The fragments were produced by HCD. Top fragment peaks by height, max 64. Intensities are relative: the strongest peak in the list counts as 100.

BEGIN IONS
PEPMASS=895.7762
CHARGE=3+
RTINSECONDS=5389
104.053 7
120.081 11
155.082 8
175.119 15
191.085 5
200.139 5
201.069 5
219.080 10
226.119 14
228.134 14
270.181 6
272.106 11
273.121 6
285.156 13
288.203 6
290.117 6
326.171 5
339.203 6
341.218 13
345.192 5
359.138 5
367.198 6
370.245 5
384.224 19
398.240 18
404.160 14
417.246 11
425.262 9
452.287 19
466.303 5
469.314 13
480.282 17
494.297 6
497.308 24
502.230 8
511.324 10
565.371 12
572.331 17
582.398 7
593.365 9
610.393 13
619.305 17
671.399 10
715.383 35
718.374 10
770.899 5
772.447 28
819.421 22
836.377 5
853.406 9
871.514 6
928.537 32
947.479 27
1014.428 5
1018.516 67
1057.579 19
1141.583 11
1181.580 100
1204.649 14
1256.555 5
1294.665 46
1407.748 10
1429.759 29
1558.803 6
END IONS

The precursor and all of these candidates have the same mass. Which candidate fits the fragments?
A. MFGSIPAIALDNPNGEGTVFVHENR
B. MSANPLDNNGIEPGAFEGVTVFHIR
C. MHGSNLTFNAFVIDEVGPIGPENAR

MSANPLDNNGIEPGAFEGVTVFHIR, choice B. In terms of matched b and y ions, the counts are 1 for A, 19 for B and 1 for C.

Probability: 99%
Annotated peaks: {"104.05": "imm. M", "120.08": "imm. F", "175.12": "y1", "191.09": "a2", "201.07": "b2-H2O", "219.08": "b2", "226.12": "internal PGA", "272.11": "b3-H2O", "273.12": "internal SAN", "285.16": "internal NGI", "288.20": "y2", "290.12": "b3", "326.17": "internal PLD", "404.16": "b4", "425.26": "y3", "502.23": "internal PGAFE", "572.33": "y4", "671.40": "y5", "715.38": "y13^2", "770.90": "y14-H2O^2", "772.45": "y6", "871.51": "y7", "928.54": "y8", "1014.43": "b10", "1057.58": "y9", "1141.58": "y21^2", "1204.65": "y10", "1256.56": "b12", "1429.76": "y13", "1558.80": "y14"}
Another precursor seems to contribute: VGLNLLYAQTVSDIER, charge 2, m/z 895.99; its peaks: b3 270.18, b4 384.22, y3 417.25, b5 497.31, b6 610.39, y5 619.31, y6 718.37, y7 819.42, y8 947.48, y9 1018.52, y10 1181.58, y11 1294.67, y12 1407.75